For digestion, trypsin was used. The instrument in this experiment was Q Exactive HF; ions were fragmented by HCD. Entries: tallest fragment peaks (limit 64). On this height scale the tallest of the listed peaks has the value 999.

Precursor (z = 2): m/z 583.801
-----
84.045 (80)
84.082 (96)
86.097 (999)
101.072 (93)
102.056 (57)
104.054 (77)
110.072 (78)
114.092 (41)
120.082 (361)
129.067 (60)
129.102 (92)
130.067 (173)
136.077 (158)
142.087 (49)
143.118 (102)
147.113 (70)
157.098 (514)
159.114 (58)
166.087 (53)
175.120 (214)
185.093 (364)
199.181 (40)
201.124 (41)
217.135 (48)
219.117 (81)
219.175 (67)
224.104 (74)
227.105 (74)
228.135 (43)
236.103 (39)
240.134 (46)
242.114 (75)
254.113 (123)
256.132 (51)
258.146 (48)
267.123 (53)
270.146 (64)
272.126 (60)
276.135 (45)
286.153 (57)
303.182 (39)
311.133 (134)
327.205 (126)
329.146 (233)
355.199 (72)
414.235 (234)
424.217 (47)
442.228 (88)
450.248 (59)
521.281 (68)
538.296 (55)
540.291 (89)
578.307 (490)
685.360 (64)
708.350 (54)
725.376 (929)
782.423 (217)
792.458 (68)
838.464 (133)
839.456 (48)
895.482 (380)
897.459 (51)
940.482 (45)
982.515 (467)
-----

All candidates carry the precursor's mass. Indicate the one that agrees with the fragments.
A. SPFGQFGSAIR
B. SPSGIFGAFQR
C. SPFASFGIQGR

Candidate B. Tally of matched b and y ions: 4 for A, 14 for B and 4 for C.

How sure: 90%
Ion assignments: {"175.12": "y1+ +R", "303.18": "y2+ +Q", "450.25": "y3+ +F", "521.28": "y4+ +A", "578.31": "y5+ +G", "725.38": "y6+ +F", "838.46": "y7+ +I", "895.48": "y8+ +G", "982.52": "y9+ +S", "540.29": "y10++ +P", "185.09": "b2+ +SP", "272.13": "b3+ +S", "329.15": "b4+ +G", "442.23": "b5+ +I", "286.15": "y2-NH3+", "708.35": "y6-NH3+", "254.11": "b3-H2O+", "311.13": "b4-H2O+", "424.22": "b5-H2O+", "157.10": "a2+", "414.24": "a5+", "129.07": "int(GA)", "224.10": "int(PSG-H2O)", "240.13": "int(SGI-H2O)", "242.11": "int(PSG)", "258.15": "int(SGI)", "276.14": "int(FQ)", "355.20": "int(PSGI)", "84.05": "imm Q-NH3", "86.10": "imm L/I", "101.07": "imm Q", "120.08": "imm F"}